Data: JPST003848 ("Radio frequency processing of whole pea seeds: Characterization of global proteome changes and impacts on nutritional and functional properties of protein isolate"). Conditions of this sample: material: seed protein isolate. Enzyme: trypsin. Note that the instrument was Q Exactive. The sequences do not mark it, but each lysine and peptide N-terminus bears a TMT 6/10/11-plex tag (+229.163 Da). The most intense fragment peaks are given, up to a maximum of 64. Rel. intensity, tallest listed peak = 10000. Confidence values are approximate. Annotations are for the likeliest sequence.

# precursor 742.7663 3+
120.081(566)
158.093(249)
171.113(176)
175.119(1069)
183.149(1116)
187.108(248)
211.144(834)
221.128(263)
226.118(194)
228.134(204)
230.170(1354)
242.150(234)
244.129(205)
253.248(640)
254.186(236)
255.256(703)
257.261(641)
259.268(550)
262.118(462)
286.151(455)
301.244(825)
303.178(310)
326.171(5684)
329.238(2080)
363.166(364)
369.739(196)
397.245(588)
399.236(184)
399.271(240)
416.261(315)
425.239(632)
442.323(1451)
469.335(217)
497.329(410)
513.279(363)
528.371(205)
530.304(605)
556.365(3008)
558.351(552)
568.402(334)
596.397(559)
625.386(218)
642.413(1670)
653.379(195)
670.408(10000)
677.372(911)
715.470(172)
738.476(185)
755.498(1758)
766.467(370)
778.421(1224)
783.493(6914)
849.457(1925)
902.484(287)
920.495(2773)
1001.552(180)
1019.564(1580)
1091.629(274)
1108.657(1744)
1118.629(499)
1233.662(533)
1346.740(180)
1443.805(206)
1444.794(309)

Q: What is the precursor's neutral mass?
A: Take the m/z, subtract 1.00728, multiply what remains by 3, and you get 2225.277 Da.

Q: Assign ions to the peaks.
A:
immonium F: 120.081
y1-NH3: 158.093
int VA: 171.113
y1: 175.119
int LP-CO: 183.149
int LP: 211.144
int AAT-H2O: 226.118
int IN: 228.134
whole tag: 230.170
int LQ: 242.150
int AAT: 244.129
int FN: 262.118
y2-NH3: 286.151
a1: 301.244
y2: 303.178
int PLD: 326.171
b1: 329.238
int TFN: 363.166
y3-NH3: 399.236
y3: 416.261
int PLDV: 425.239
b2: 442.323
y4-NH3: 513.279
a3: 528.371
y4: 530.304
b3: 556.365
a4: 642.413
b4-NH3: 653.379
b4: 670.408
y5: 677.372
a5: 755.498
b5-NH3: 766.467
y6: 778.421
b5: 783.493
y7: 849.457
y8-H2O: 902.484
y8: 920.495
y9-H2O: 1001.552
y9: 1019.564
b8-NH3: 1091.629
b8: 1108.657
y10: 1118.629
y11: 1233.662
y12: 1346.740
y13: 1443.805

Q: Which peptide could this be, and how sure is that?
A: VINNLPLDVVAATFNLQR
Confidence: 0.99

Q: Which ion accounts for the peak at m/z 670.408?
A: It is b4 at m/z 670.408: the first 4 residues (VINN), charge 1+.

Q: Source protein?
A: Legumin A2 (LEGA2, P15838, Pisum sativum), residues 476 to 493 (shared; other genes: 4).

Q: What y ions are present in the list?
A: y1, y2, y3, y4, y5, y6, y7, y8, y9, y10, y11, y12 and y13.

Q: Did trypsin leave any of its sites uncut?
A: No, none.